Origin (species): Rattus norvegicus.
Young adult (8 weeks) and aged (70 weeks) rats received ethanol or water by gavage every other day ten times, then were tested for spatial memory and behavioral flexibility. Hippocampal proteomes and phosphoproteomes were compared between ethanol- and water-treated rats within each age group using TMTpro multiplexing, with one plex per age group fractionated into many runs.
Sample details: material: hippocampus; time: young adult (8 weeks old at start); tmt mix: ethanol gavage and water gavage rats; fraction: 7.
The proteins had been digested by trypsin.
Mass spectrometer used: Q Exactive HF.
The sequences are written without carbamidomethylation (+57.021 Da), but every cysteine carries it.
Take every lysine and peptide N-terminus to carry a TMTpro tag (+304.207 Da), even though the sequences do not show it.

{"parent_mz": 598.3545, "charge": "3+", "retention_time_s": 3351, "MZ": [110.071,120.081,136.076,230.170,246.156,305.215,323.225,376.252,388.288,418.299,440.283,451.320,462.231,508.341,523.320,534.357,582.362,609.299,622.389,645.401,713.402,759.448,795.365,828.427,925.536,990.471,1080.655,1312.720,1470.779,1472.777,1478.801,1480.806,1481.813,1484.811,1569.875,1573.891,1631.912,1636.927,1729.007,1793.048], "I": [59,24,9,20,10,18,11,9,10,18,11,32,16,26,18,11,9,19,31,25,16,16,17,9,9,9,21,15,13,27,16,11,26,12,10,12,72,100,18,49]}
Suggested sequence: KVEDMMK 55%; alternatively KEVDMMK 30%; alternatively something unlisted 15%
Fragment annotation (first sequence): y1 (451.320); y2 (582.362); y3 (713.402); y4 (828.427); b4 (1080.655); precursor (1793.048); tag ion (305.215)